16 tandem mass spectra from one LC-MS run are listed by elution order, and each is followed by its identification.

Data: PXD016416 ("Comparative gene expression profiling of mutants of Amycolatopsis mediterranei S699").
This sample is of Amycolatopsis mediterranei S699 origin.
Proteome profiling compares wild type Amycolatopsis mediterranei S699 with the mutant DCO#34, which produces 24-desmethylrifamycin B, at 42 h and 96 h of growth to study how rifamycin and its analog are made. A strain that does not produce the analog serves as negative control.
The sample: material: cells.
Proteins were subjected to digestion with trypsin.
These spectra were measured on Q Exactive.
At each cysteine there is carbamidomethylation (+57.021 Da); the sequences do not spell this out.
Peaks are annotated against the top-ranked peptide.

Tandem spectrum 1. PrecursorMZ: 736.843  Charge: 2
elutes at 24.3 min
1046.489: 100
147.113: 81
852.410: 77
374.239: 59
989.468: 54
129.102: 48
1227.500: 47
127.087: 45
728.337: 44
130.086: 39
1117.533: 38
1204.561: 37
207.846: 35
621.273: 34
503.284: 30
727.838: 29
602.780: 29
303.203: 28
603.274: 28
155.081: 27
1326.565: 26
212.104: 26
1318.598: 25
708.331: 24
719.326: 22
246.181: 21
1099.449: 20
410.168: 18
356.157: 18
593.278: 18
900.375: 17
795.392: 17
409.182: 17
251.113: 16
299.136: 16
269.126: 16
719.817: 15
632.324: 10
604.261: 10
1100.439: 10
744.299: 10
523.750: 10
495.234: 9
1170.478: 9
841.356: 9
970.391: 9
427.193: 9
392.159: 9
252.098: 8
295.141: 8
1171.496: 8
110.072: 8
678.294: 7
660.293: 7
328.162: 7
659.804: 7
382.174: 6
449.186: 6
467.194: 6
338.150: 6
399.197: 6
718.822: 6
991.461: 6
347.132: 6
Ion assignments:
147.113: y1
246.181: y2
303.203: y3
374.239: y4
503.284: y5
632.324: y6
795.392: y7
852.410: y8
989.468: y9
495.234: y9^2+
1046.489: y10
523.750: y10^2+
1117.533: y11
1204.561: y12
602.780: y12^2+
1318.598: y13
659.804: y13^2+
708.331: y14^2+
155.081: b2
269.126: b3
356.157: b4
427.193: b5
621.273: b7
678.294: b8
841.356: b9
970.391: b10
1099.449: b11
1170.478: b12
1227.500: b13
1326.565: b14
129.102: y1-H2O
130.086: y1-NH3
251.113: b3-H2O
252.098: b3-NH3
338.150: b4-H2O
409.182: b5-H2O
410.168: b5-NH3
127.087: a2
328.162: a4
399.197: a5
593.278: a7
727.838: precursor-H2O^2+
212.104: int PN
299.136: int PNS
110.072: immonium H
728.337: precursor-H2O^2+ M+1
Best candidate: GPNSAGHGYEEAGVK 99%
Chemical formula: C62H93N19O23
Explained intensity: 85%
Backbone bonds with an ion: 14 of 14
Protein's organism: Amycolatopsis mediterranei

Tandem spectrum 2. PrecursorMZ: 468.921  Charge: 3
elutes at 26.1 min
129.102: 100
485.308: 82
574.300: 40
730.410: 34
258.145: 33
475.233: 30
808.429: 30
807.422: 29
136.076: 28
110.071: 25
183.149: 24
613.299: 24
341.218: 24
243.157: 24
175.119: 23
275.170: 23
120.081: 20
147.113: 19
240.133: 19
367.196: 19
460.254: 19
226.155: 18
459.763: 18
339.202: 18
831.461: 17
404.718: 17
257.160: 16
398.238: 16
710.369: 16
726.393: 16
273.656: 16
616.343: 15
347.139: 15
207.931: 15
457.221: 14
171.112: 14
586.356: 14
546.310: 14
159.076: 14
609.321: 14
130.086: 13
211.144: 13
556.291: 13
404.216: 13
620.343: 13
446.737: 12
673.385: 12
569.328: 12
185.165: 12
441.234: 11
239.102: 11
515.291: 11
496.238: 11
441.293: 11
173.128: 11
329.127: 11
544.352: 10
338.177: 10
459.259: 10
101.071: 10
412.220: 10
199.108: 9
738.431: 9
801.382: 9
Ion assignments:
147.113: y1
275.170: y2
485.308: y4
243.157: y4^2+
586.356: y5
673.385: y6
730.410: y7
831.461: y8
475.233: b4
574.300: b5
338.177: b6^2+
129.102: y1-H2O
130.086: y1-NH3
257.160: y2-H2O
258.145: y2-NH3
569.328: y5-NH3
211.144: b2-NH3
457.221: b4-H2O
556.291: b5-H2O
546.310: a5
329.127: int VCS-H2O
339.202: int PIQ
347.139: int VCS
101.071: immonium Q
Best candidate: KVCSVTGSTPIQK 99%
Chemical formula: C59H105N17O20S
Explained intensity: 48%
Backbone bonds with an ion: 8 of 12
Protein's organism: Amycolatopsis mediterranei

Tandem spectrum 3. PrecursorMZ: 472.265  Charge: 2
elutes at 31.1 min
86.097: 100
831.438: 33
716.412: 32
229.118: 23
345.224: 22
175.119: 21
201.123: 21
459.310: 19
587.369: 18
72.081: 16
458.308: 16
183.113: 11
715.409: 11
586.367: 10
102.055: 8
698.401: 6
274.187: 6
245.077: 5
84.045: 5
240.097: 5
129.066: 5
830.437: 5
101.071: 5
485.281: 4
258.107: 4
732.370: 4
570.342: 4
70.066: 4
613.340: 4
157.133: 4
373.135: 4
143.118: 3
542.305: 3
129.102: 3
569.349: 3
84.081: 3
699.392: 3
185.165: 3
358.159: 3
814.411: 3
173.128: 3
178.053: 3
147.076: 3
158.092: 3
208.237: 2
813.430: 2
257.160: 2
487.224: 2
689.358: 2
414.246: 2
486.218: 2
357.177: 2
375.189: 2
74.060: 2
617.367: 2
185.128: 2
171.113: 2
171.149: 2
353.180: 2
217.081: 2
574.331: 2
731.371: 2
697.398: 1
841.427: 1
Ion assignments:
175.119: y1
274.187: y2
345.224: y3
458.308: y4
586.367: y5
715.409: y6
830.437: y7
229.118: b2
358.159: b3
486.218: b4
158.092: y1-NH3
257.160: y2-NH3
697.398: y6-H2O
201.123: a2
143.118: int AV-CO
157.133: int IA-CO
171.113: int AV
185.128: int IA
217.081: int DE-CO
240.097: int EQ-H2O
245.077: int DE
258.107: int EQ
373.135: int DEQ
72.081: immonium V
84.045: immonium E-H2O
86.097: immonium L/I
101.071: immonium Q
102.055: immonium E
Best candidate: LDEQIAVR 99%
Chemical formula: C40H70N12O14
Explained intensity: 61%
Backbone bonds with an ion: 7 of 7
Protein's organism: Amycolatopsis mediterranei

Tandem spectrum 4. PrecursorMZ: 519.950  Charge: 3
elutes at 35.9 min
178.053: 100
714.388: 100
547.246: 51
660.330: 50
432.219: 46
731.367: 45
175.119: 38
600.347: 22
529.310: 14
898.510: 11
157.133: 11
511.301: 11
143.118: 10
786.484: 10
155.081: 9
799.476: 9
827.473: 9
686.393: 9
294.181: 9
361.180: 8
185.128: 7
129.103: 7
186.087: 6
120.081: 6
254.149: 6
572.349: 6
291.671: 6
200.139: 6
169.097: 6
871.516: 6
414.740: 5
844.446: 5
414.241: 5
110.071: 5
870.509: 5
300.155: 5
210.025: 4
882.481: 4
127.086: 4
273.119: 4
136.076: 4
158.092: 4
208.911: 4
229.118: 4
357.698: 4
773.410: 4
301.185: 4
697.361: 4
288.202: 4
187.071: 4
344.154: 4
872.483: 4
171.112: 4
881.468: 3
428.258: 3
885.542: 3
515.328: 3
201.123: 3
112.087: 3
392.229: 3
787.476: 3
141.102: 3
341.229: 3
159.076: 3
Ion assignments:
175.119: y1
361.180: y3
432.219: y4
547.246: y5
660.330: y6
731.367: y7
844.446: y8
341.229: b3
428.258: b4
529.310: b5
600.347: b6
714.388: b7
357.698: b7^2+
827.473: b8
414.241: b8^2+
898.510: b9
158.092: y1-NH3
273.119: y2-NH3
344.154: y3-NH3
511.301: b5-H2O
291.671: b6-H2O^2+
697.361: b7-NH3
572.349: a6
686.393: a7
799.476: a8
870.509: a9
157.133: int AI-CO
159.076: int DA-CO
185.128: int AI
186.087: int AN
187.071: int DA
201.123: int IS
229.118: int LD
300.155: int ALD
112.087: immonium R-NH3
414.740: b8^2+ M+1
Best candidate: RAISTANIALDAADR 99%
Chemical formula: C64H112N22O23
Explained intensity: 69%
Backbone bonds with an ion: 11 of 14
Protein's organism: Amycolatopsis mediterranei

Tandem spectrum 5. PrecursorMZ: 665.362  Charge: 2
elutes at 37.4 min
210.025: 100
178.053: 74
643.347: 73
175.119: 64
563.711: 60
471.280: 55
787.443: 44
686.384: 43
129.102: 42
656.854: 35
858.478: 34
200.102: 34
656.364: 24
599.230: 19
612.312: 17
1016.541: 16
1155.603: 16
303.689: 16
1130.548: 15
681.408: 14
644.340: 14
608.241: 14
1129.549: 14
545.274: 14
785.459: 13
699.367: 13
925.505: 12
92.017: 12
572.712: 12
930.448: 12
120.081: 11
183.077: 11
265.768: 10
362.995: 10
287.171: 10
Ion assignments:
175.119: y1
686.384: y6
785.459: y7
471.280: y8^2+
545.274: b5
644.340: b6
925.505: b9
1155.603: b11
656.364: precursor-H2O^2+
656.854: precursor-NH3^2+
Best candidate: TTADRVPALTER 90%
Chemical formula: C55H96N18O20
Explained intensity: 30%
Backbone bonds with an ion: 5 of 11
Protein's organism: Amycolatopsis mediterranei

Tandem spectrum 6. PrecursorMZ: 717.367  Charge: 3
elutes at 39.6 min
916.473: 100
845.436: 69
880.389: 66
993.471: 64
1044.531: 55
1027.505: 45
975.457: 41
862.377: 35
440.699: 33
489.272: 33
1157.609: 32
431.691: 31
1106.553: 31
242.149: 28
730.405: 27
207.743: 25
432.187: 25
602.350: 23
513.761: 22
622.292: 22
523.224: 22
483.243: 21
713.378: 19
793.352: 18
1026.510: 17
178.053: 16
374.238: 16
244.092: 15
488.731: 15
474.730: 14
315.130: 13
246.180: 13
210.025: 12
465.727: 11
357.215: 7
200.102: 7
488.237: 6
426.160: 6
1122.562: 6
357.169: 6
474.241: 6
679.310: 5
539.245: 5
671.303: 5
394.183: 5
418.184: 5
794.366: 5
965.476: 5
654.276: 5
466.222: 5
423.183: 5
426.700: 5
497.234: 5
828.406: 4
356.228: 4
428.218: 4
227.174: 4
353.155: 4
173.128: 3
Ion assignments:
246.180: y2
374.238: y3
489.272: y4
602.350: y5
730.405: y6
845.436: y7
916.473: y8
1044.531: y9
1157.609: y10
200.102: b2
394.183: b4
523.224: b5
622.292: b6
679.310: b7
793.352: b8
880.389: b9
440.699: b9^2+
993.471: b10
497.234: b10^2+
1106.553: b11
356.228: y3-H2O
357.215: y3-NH3
713.378: y6-NH3
828.406: y7-NH3
1026.510: y9-H2O
1027.505: y9-NH3
513.761: y9-H2O^2+
862.377: b9-H2O
431.691: b9-H2O^2+
432.187: b9-NH3^2+
975.457: b10-H2O
488.237: b10-H2O^2+
488.731: b10-NH3^2+
965.476: a10
227.174: int LL
242.149: int LQ
244.092: int DQ
315.130: int QAD
Best candidate: AQGHEVGNSLLQADQLDQVK 99%
Chemical formula: C90H148N28O33
Explained intensity: 85%
Backbone bonds with an ion: 16 of 19
Protein's organism: Amycolatopsis mediterranei

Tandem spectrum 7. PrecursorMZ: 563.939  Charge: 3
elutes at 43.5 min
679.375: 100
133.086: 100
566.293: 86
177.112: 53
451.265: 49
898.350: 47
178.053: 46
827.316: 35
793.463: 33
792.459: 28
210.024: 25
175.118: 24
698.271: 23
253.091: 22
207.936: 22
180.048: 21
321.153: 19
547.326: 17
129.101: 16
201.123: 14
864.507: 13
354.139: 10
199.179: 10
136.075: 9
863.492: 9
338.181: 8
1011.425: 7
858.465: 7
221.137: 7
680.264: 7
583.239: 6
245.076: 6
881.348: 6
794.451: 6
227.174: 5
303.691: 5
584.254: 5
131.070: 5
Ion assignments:
175.118: y1
338.181: y2
451.265: y3
566.293: y4
679.375: y5
792.459: y6
863.492: y7
253.091: b2
354.139: b3
583.239: b6
698.271: b7
827.316: b8
898.350: b9
1011.425: b10
321.153: y2-NH3
680.264: b7-H2O
199.179: int LL-CO
227.174: int LL
245.076: int DE
136.075: immonium Y
Best candidate: DHTAGTDEALLDIYR 99%
Chemical formula: C72H112N20O27
Explained intensity: 56%
Backbone bonds with an ion: 11 of 14
Protein's organism: Amycolatopsis mediterranei

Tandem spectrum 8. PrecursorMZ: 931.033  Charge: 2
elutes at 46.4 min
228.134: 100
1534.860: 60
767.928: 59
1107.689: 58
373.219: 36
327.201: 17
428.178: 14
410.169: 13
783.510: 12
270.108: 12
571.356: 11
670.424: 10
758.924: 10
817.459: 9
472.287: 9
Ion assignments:
373.219: y3
472.287: y4
571.356: y5
670.424: y6
783.510: y7
1107.689: y10
1534.860: y15
767.928: y15^2+
817.459: y16^2+
228.134: b2
327.201: b3
758.924: y15-H2O^2+
270.108: int PGD
428.178: int PGDGT
Best candidate: VQVPGDGTPQVLVVVPTR 90%
Chemical formula: C83H141N23O25
Explained intensity: 97%
Backbone bonds with an ion: 8 of 17
Protein's organism: Amycolatopsis mediterranei

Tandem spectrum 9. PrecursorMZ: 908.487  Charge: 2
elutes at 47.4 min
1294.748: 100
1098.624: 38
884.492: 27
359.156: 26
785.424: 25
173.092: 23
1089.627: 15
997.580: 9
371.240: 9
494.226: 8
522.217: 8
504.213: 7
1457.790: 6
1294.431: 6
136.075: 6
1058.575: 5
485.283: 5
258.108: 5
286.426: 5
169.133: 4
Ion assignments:
371.240: y3
485.283: y4
785.424: y7
884.492: y8
997.580: y9
1098.624: y10
1294.748: y12
173.092: b2
359.156: b4
522.217: b5
504.213: b5-H2O
494.226: a5
258.108: int AAD
136.075: immonium Y
Best candidate: TAADYPVTLVNSVNPVR 99%
Chemical formula: C80H130N22O26
Explained intensity: 88%
Backbone bonds with an ion: 9 of 16
Protein's organism: Amycolatopsis mediterranei

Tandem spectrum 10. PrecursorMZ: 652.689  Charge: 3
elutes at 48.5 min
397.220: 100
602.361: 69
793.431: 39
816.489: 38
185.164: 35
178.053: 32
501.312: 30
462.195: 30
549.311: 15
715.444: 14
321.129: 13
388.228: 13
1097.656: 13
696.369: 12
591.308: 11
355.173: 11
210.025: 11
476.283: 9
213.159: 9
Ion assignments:
388.228: y3
501.312: y4
602.361: y5
715.444: y6
816.489: y7
1097.656: y10
462.195: b5
185.164: int IV-CO
213.159: int IV
Best candidate: SGPGYPAGATPALTLTIVNR 90%
Chemical formula: C87H142N24O27
Explained intensity: 50%
Backbone bonds with an ion: 7 of 19
Protein's organism: Amycolatopsis mediterranei

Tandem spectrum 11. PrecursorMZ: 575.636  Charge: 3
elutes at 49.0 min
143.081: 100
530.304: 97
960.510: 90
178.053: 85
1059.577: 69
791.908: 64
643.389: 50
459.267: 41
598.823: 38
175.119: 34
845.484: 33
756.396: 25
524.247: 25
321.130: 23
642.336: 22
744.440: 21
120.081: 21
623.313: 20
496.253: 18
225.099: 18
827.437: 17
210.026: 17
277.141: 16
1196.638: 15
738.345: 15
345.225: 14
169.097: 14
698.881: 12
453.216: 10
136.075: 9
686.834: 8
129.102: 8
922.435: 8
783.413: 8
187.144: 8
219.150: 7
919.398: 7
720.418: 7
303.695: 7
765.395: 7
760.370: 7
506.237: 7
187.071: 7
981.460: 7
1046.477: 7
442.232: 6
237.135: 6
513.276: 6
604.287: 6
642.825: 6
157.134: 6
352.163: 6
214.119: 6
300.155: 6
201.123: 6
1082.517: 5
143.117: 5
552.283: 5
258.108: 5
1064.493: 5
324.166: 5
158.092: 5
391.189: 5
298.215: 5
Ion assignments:
175.119: y1
345.225: y3
459.267: y4
530.304: y5
643.389: y6
744.440: y7
845.484: y8
960.510: y9
1059.577: y10
1196.638: y11
598.823: y11^2+
642.336: y12^2+
698.881: y13^2+
756.396: y14^2+
791.908: y15^2+
827.437: y16^2+
143.081: b2
214.119: b3
442.232: b5
765.395: b8
981.460: b10
1082.517: b11
158.092: y1-NH3
513.276: y5-NH3
1064.493: b11-H2O
187.071: int AD
201.123: int LS
225.099: int SH
237.135: int HV
258.108: int AAD
300.155: int ADL
324.166: int SHV
352.163: int HVD
Best candidate: AAADLSHVDTTLANGLR 99%
Chemical formula: C72H121N23O26
Explained intensity: 68%
Backbone bonds with an ion: 15 of 16
Protein's organism: Amycolatopsis mediterranei

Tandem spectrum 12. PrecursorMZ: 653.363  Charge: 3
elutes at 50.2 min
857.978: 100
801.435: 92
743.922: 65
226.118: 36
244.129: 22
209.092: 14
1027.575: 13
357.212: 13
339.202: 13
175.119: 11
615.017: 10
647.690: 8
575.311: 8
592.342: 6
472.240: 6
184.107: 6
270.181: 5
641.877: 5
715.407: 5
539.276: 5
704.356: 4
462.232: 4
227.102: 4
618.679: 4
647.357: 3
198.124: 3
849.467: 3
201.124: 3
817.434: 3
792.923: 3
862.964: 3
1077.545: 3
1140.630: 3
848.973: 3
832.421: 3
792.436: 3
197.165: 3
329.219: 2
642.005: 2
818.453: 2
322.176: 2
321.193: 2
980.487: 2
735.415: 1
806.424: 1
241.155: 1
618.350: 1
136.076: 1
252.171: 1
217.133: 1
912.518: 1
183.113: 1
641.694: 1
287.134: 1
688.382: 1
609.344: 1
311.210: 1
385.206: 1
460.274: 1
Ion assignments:
175.119: y1
462.232: y4
575.311: y5
704.356: y6
817.434: y7
1027.575: y9
592.342: y10^2+
641.877: y11^2+
715.407: y12^2+
743.922: y13^2+
801.435: y14^2+
857.978: y15^2+
615.017: y16^3+
244.129: b2
357.212: b3
472.240: b4
792.436: b14^2+
287.134: y2-NH3
912.518: y8-H2O
735.415: y13-NH3^2+
792.923: y14-NH3^2+
848.973: y15-H2O^2+
849.467: y15-NH3^2+
226.118: b2-H2O
227.102: b2-NH3
339.202: b3-H2O
329.219: a3
647.357: precursor-H2O^3+
647.690: precursor-NH3^3+
183.113: int IS-H2O
201.124: int IS
Best candidate: DKLDGFVRPLIEISAER 99%
Chemical formula: C87H144N24O27
Explained intensity: 86%
Backbone bonds with an ion: 14 of 16
Protein's organism: Amycolatopsis mediterranei

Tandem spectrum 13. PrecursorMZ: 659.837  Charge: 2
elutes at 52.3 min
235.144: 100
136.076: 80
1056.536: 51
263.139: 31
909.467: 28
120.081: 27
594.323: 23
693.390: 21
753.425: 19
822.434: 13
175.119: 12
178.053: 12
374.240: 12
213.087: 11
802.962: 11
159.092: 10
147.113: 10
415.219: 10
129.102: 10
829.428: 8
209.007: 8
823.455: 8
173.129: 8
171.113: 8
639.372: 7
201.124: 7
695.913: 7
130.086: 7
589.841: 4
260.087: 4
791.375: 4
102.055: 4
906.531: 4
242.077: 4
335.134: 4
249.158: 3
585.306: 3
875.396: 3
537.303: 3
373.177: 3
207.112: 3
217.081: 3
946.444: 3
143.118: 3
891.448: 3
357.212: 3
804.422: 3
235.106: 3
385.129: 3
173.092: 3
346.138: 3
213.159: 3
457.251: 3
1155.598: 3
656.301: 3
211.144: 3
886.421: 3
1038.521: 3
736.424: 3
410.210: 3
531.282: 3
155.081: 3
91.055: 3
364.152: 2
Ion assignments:
147.113: y1
374.240: y3
537.303: y4
594.323: y5
693.390: y6
822.434: y7
909.467: y8
1056.536: y9
1155.598: y10
263.139: b2
410.210: b3
129.102: y1-H2O
130.086: y1-NH3
357.212: y3-NH3
804.422: y7-H2O
891.448: y8-H2O
1038.521: y9-H2O
235.144: a2
207.112: int FS-CO
217.081: int SE
235.106: int FS
335.134: int GYN
346.138: int FSE-H2O
364.152: int FSE
102.055: immonium E
120.081: immonium F
136.076: immonium Y
Best candidate: YVFSEVGYNLK 99%
Chemical formula: C63H91N13O18
Explained intensity: 68%
Backbone bonds with an ion: 9 of 10
Protein's organism: Amycolatopsis mediterranei

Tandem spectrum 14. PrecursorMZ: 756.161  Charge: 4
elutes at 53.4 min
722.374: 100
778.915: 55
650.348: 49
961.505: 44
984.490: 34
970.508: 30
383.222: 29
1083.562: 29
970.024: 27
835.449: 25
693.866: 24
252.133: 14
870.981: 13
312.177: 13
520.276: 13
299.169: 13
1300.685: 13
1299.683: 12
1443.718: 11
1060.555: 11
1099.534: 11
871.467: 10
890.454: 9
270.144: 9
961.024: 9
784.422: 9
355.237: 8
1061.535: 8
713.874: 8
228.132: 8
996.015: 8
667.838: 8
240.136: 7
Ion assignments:
312.177: y2
383.222: y3
520.276: y4
890.454: y7
961.505: y8
1060.555: y9
1299.683: y12
650.348: y12^2+
693.866: y13^2+
1443.718: y14
722.374: y14^2+
778.915: y15^2+
835.449: y16^2+
870.981: y17^2+
970.024: y19^2+
784.422: b8
984.490: b10
1083.562: b11
713.874: y14-NH3^2+
961.024: y19-H2O^2+
240.136: int PAA
252.133: int PTA-H2O
270.144: int PTA
1300.685: y12 M+1
Best candidate: GVLSADQLAEVPTALIGSPAAVAEQLHAHR 99%
Chemical formula: C132H217N39O42
Explained intensity: 85%
Backbone bonds with an ion: 15 of 29
Protein's organism: Amycolatopsis mediterranei

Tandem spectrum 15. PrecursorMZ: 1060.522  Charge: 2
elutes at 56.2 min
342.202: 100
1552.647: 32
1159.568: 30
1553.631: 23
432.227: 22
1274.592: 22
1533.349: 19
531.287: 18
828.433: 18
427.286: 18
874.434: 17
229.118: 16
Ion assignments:
432.227: y4
531.287: y5
874.434: y8
1159.568: y11
1274.592: y12
1552.647: y14
342.202: b3
229.118: int LD
Best candidate: LLDLLDYDGDIDLDVEAGR 90%
Chemical formula: C92H146N22O35
Explained intensity: 77%
Backbone bonds with an ion: 7 of 18
Protein's organism: Amycolatopsis mediterranei

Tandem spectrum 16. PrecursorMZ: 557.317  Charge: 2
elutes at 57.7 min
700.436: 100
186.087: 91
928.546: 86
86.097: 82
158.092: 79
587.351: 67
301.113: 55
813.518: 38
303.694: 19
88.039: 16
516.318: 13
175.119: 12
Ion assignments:
175.119: y1
516.318: y4
587.351: y5
700.436: y6
813.518: y7
928.546: y8
186.087: b2
301.113: b3
158.092: a2
86.097: immonium L/I
88.039: immonium D
Best candidate: NADILAELVR 99%
Chemical formula: C48H84N14O16
Explained intensity: 97%
Backbone bonds with an ion: 6 of 9
Protein's organism: Amycolatopsis mediterranei